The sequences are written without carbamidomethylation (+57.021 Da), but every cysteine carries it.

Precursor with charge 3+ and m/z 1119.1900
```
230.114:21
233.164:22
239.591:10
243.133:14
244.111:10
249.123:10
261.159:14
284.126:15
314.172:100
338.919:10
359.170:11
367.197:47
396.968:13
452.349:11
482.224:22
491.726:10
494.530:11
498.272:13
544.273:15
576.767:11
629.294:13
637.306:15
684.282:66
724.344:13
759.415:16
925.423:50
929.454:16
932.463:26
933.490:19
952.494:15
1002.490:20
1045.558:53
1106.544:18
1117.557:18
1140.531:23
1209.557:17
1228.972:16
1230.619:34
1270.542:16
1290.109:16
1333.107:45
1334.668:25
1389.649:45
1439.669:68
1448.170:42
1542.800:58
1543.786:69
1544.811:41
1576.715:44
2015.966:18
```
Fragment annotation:
y3	367.197
y4	482.224
y6	684.282
y8	925.423
y10	1140.531
y13	1439.669
y14	1576.715
y17++	1002.490
y23++	1333.107
b3	314.172
y16-H2O++	929.454
b5-H2O	544.273
Proposed peptide: AELFTQSCADLDKWLHGLESQIQSDDYGK picked at isotope +1 65%; or AELFTQ[+0.9840]SCADLDKWLHGLESQIQSDDYGK 20%
Protein match: Spectrin beta chain, non-erythrocytic 1 (SPTBN1, Q01082)
Species: Homo sapiens
Observed mass: 3354.548 Da (M+1 peak)

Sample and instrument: Species of origin: Homo sapiens. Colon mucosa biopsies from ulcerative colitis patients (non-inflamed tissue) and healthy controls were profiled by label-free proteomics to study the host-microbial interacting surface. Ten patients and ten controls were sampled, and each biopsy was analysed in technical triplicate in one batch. Conditions of this sample: material: colon mucosa biopsy (sigmoid); clinical group: ulcerative colitis (non-inflamed tissue); method: nanoLC C18, Q Exactive Plus, positive DDA, label-free. Digestion protease: trypsin. Which fragmentation method? HCD.